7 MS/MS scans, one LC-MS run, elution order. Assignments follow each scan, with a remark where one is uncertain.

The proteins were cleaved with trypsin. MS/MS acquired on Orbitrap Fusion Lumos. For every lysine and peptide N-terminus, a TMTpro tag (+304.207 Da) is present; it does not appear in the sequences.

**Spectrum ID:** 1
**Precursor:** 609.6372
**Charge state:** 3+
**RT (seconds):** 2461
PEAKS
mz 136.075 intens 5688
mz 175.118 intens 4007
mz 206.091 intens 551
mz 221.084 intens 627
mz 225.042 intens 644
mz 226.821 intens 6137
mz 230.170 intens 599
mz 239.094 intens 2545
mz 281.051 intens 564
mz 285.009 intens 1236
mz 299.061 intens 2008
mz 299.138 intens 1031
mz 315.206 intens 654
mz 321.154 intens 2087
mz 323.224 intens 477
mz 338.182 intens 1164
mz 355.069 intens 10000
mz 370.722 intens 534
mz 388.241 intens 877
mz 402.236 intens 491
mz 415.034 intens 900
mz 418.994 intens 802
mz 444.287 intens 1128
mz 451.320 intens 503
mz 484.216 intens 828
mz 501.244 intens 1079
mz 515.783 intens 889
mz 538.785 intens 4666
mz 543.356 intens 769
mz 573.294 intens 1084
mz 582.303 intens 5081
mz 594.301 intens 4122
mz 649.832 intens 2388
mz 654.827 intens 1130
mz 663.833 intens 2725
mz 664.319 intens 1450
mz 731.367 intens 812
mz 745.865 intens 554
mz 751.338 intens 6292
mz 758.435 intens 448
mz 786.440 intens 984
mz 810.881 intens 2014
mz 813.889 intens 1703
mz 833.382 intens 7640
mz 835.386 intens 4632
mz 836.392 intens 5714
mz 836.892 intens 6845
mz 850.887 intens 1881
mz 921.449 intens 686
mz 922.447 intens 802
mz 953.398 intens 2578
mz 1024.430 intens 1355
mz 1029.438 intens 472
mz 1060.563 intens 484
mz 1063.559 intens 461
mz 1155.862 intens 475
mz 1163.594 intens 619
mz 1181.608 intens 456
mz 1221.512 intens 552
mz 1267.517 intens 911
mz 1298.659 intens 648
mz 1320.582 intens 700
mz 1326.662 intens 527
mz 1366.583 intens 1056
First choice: RVS(fo)QASDSYYYR
Match confidence: 90%
Not ruled out: -
Modified residues: formylation on S3
Cleavages seen: 9 of 11
Residues the ladder does not order: S3-Q4, S6-D7
Identified fragments: 136.075 is Imm-Y; 175.118 is y1; 321.154 is y2-NH3; 338.182 is y2; 402.236 is b4++; 484.216 is y3-NH3; 501.244 is y3; 538.785 is b7++; 543.356 is b2-NH3; 573.294 is b8-H2O++; 582.303 is b8++; 654.827 is b9-H2O++; 663.833 is b9++; 751.338 is y5; 786.440 is b4-NH3; 953.398 is y7; 1024.430 is y8; 1163.594 is b8; 1267.517 is y10; 1298.659 is a9; 1326.662 is b9; 1366.583 is y11

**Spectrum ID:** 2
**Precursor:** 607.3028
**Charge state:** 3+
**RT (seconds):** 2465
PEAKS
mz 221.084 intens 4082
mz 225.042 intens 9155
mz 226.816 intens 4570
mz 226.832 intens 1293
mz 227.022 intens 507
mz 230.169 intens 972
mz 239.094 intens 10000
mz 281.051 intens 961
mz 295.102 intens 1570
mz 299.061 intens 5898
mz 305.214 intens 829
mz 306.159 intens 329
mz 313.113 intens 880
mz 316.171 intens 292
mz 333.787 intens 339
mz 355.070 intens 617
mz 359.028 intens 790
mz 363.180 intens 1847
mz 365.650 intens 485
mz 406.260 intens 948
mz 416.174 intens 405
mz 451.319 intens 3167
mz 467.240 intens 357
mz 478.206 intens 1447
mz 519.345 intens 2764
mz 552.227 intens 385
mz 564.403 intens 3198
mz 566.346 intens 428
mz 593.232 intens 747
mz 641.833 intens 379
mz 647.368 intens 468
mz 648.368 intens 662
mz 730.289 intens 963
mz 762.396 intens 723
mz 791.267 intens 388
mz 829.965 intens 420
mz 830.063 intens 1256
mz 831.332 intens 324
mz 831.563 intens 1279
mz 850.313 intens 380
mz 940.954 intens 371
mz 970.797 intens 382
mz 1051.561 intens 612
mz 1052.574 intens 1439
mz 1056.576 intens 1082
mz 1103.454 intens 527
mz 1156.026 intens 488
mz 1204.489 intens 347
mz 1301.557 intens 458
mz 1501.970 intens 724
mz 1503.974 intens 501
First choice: TLPTGGGTTHDN(deam)MGR
Match confidence: 99%
Not ruled out: -
Modified residues: deamidation on N12
Cleavages seen: 9 of 14
Protein: YdiY protein (ydiY, Q6MRC5)
Residues the ladder does not order: G5-T8, M13-R15
Identified fragments: 305.214 is tag ion; 363.180 is y3; 365.650 is y6++; 406.260 is b1; 416.174 is y7++; 478.206 is y4; 519.345 is b2; 552.227 is y11++; 593.232 is y5; 730.289 is y6; 831.332 is y7; 1103.454 is y11; 1204.489 is y12; 1301.557 is y13

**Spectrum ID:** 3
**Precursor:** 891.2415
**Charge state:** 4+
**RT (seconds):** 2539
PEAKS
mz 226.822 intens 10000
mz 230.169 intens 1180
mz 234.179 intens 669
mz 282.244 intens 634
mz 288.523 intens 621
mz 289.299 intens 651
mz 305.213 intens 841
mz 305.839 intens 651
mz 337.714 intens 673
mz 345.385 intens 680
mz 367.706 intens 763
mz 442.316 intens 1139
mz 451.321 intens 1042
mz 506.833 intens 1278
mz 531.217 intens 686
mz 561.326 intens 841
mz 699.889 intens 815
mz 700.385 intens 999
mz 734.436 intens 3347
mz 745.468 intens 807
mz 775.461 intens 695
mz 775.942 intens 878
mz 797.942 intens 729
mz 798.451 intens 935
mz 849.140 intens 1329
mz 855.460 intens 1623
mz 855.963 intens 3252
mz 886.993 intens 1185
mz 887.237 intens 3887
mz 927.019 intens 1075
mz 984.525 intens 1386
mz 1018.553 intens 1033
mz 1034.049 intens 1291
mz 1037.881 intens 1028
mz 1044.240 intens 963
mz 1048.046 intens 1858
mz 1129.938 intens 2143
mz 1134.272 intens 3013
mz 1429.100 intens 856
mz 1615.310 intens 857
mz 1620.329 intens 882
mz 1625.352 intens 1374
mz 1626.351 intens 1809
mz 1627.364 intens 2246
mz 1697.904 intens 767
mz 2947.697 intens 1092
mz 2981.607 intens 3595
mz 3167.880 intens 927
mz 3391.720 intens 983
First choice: QQITQNPQRPVN(deam)EQQPQTEEKK
Match confidence: 85%
Not ruled out: QQITQN(deam)PQRPVNEQQPQTEEKK (confidence 10%)
Localization is not certain.
Modified residues: deamidation on N12
Cleavages seen: 12 of 21
Protein: Sec-independent protein translocase protein TatA (tatA, Q6MK41)
Residues the ladder does not order: Q1-Q2, I3-T4, Q5-N6, P7-R9, E13-Q14, P16-E19
Identified fragments, assuming the first: 305.213 is tag ion; 442.316 is y2++; 451.321 is y1; 506.833 is y3++; 561.326 is b2; 699.889 is b9++; 700.385 is b9++ iso1; 734.436 is y7++; 775.461 is b4; 797.942 is b11++; 798.451 is y8++; 849.140 is y16+++; 855.460 is b12++; 855.963 is b12++ iso1; 886.993 is prec-NH3++++; 887.237 is prec-NH3++++ iso1; 927.019 is y10++; 984.525 is y11++; 1034.049 is y12++; 1037.881 is b21+++; 1048.046 is b15++

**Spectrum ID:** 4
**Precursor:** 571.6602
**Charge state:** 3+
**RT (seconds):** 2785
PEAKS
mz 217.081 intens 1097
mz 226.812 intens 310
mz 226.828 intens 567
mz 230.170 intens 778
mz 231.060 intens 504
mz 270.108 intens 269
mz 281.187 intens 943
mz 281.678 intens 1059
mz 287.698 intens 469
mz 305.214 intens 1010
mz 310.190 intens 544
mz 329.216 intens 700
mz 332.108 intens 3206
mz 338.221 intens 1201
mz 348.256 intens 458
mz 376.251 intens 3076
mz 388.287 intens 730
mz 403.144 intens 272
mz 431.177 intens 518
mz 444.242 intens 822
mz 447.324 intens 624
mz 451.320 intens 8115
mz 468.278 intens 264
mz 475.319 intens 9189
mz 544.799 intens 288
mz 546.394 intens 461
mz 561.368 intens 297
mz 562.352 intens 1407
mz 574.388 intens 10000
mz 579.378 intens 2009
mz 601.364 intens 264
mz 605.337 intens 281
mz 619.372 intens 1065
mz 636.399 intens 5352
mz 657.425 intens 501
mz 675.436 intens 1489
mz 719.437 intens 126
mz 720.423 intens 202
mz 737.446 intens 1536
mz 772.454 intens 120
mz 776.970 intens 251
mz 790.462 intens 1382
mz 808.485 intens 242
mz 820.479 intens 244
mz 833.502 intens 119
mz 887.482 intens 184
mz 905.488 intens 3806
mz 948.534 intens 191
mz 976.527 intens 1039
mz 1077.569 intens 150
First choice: AVVTDDATGQK
Match confidence: 99%
Not ruled out: -
Modified residues: only the fixed ones
Cleavages seen: 10 of 10
Residues the ladder does not order: none
Identified fragments: 217.081 is TD internal; 231.060 is DD internal; 281.678 is y2-NH3++; 305.214 is tag ion; 310.190 is y3-NH3++; 332.108 is TDD internal; 348.256 is a1; 376.251 is b1; 403.144 is TDDA internal; 431.177 is VTDD internal; 447.324 is a2; 451.320 is y1; 475.319 is b2; 546.394 is a3; 561.368 is y2-H2O; 562.352 is y2-NH3; 574.388 is b3; 579.378 is y2; 619.372 is y3-NH3; 636.399 is y3; 657.425 is b4-H2O; 675.436 is b4; 719.437 is y4-H2O; 720.423 is y4-NH3; 737.446 is y4; 772.454 is b5-H2O; 790.462 is b5; 808.485 is y5; 887.482 is b6-H2O; 905.488 is b6; 948.534 is a7; 976.527 is b7; 1077.569 is b8

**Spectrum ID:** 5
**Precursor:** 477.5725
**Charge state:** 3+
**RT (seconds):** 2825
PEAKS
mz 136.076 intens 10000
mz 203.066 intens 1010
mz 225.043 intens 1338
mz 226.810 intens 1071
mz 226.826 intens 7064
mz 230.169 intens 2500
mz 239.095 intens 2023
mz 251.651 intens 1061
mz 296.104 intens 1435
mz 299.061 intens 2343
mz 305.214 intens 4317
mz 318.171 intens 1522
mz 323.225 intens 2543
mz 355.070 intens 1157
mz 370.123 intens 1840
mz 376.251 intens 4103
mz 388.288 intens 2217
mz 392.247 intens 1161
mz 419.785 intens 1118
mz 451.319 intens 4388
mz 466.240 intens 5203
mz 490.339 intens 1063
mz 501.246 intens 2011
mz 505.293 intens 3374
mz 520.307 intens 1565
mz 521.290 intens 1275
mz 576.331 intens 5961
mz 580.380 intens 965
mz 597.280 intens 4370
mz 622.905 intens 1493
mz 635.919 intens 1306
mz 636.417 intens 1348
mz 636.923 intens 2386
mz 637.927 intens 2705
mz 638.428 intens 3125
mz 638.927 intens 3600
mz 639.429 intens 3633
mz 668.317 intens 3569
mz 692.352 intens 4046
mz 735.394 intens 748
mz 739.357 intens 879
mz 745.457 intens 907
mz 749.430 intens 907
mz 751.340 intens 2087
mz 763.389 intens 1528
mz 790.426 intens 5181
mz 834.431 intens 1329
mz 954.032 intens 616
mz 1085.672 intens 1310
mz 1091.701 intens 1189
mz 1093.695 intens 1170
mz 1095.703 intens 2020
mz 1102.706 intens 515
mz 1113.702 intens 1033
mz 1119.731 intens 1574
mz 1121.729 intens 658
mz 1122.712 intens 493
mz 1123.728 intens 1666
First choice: SQN(deam)GAAMSFGR
Match confidence: 85%
Not ruled out: SQ(deam)NGAAMSFGR (confidence 15%)
Localization is not certain.
Modified residues: deamidation on N3
Cleavages seen: 6 of 10
Residues the ladder does not order: N3-G4, S8-R11
Identified fragments, assuming the first: 305.214 is tag ion; 392.247 is b1; 466.240 is y4; 520.307 is b2; 597.280 is y5; 668.317 is y6; 692.352 is b4; 735.394 is a5; 739.357 is y7; 763.389 is b5; 834.431 is b6

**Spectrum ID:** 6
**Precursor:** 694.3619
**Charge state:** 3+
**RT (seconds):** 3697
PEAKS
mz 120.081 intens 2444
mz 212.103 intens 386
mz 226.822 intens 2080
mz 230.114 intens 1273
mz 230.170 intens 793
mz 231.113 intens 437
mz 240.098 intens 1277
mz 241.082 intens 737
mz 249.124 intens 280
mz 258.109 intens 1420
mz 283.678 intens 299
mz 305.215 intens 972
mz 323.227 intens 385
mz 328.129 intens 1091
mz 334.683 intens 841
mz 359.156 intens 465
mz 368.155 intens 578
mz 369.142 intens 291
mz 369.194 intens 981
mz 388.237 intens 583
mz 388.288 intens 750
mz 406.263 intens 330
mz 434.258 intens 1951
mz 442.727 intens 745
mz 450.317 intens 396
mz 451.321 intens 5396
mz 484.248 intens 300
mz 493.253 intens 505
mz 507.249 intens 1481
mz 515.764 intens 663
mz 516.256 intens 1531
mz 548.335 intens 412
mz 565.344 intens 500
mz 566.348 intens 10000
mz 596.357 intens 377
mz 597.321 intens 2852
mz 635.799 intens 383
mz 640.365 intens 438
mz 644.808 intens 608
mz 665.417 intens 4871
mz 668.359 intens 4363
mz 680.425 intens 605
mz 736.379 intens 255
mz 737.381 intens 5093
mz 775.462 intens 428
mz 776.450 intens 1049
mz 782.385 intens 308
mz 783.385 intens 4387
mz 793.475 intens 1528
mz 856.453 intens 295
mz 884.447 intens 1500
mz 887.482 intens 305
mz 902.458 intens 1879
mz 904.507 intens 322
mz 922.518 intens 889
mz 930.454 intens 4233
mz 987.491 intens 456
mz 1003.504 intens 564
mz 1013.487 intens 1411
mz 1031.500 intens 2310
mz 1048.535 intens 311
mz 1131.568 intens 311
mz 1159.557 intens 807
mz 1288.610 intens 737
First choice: EYASFT(fo)QEQVDK
Match confidence: 75%
Not ruled out: EYAS(fo)FTQEQVDK (confidence 15%)
Localization is not certain.
Identified fragments, assuming the first: 120.081 is Imm-F; 230.114 is T(fo)Q-CO internal; 240.098 is T(fo)Q-H2O internal; 258.109 is T(fo)Q internal; 283.678 is y2++; 305.215 is tag ion; 388.237 is y4-H2O++; 406.263 is a1; 434.258 is b1; 451.321 is y1; 548.335 is y2-H2O; 566.348 is y2; 597.321 is b2; 640.365 is a3; 665.417 is y3; 668.359 is b3; 737.381 is b4-H2O; 775.462 is y4-H2O; 776.450 is y4-NH3; 793.475 is y4; 884.447 is b5-H2O; 902.458 is b5; 904.507 is y5-H2O; 922.518 is y5; 1003.504 is a6; 1013.487 is b6-H2O; 1031.500 is b6; 1131.568 is a7; 1159.557 is b7; 1288.610 is b8

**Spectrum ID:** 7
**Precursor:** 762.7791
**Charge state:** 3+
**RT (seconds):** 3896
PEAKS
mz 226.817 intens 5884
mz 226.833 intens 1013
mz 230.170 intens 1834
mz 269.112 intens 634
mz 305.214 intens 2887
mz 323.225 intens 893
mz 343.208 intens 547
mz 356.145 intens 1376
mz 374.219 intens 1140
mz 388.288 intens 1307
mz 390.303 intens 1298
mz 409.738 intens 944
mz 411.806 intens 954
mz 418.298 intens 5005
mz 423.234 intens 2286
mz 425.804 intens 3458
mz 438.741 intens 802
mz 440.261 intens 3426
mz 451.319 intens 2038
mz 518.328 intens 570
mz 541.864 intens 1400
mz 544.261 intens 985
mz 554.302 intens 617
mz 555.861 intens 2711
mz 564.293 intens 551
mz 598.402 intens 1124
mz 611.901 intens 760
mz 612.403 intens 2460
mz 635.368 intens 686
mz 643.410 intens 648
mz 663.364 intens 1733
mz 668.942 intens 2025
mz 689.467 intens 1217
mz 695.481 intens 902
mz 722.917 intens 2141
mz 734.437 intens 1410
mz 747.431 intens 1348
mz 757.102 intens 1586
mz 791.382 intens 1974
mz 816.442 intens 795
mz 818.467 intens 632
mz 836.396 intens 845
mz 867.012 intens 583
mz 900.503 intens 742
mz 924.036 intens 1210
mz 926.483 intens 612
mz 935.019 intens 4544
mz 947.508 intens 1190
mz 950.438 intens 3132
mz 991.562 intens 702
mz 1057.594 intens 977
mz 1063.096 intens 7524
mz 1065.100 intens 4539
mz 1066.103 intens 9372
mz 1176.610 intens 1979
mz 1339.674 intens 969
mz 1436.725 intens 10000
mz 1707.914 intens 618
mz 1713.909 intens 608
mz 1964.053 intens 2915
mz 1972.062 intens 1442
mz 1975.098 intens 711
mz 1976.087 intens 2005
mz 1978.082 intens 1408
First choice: IKPYLLNN(-nh3)GQNPPAR
Match confidence: 35%
Not ruled out: IKPYLLN(-nh3)NGQNPPAR (confidence 25%); IKPYLLNNGQ(-nh3)NPPAR (confidence 15%); none of these (confidence 25%)
Localization is not certain.
Identified fragments, assuming the first: 305.214 is tag ion; 343.208 is y3; 390.303 is a1; 418.298 is b1; 423.234 is y4-NH3; 425.804 is b2++; 440.261 is y4; 554.302 is y5; 555.861 is b4++; 612.403 is b5++; 668.942 is b6++; 757.102 is prec-NH3+++; 836.396 is y8; 867.012 is b10++; 924.036 is b11++; 935.019 is y14++; 950.438 is y9; 1176.610 is y11; 1339.674 is y12; 1436.725 is y13